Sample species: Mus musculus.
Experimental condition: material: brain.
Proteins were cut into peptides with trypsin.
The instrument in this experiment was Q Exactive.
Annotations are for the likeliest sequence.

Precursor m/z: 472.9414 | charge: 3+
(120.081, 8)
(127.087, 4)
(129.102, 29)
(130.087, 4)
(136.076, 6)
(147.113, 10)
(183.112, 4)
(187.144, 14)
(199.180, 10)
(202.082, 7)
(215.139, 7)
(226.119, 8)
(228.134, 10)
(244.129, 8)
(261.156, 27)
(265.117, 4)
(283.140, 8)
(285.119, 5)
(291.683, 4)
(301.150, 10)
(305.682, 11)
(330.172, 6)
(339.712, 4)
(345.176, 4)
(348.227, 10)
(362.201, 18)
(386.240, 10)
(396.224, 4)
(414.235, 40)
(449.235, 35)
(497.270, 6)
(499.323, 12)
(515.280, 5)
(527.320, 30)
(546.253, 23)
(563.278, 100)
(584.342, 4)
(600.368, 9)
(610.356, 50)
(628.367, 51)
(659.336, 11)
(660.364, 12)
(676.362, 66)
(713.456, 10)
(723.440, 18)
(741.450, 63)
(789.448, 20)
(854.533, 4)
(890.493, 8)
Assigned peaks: 563.278 [y5] | 676.362 [y6] | 741.450 [b7] | 628.367 [b6] | 610.356 [b6-18] | 414.235 [b4] | 449.235 [y4] | 527.320 [b5] | 129.102 [y1-18] | 261.156 [y2] | 546.253 [y5-17] | 789.448 [y7] | 362.201 [y3] | 723.440 [b7-18] | 187.144 [internal LT-28] | 499.323 [a5] | 305.682 [b6-18(2+)] | 659.336 [y6-17] | 147.113 [y1] | 228.134 [internal LN] | 301.150 [b3] | 386.240 [a4] | 713.456 [a7] | 600.368 [a6] | 244.129 [y2-17] | 283.140 [b3-18] | 890.493 [y8] | 202.082 [internal NS] | 215.139 [internal LT] | 330.172 [y6-17(2+)] | 130.087 [y1-17] | 345.176 [y3-17] | 396.224 [b4-18] | 854.533 [b8]
Interpretation: KGDILTLLNSTNK (99%)
Modifications: none
Precursor mass error: +2.8 ppm
Intensity explained: 89%
Precursor neutral mass: 1415.802 Da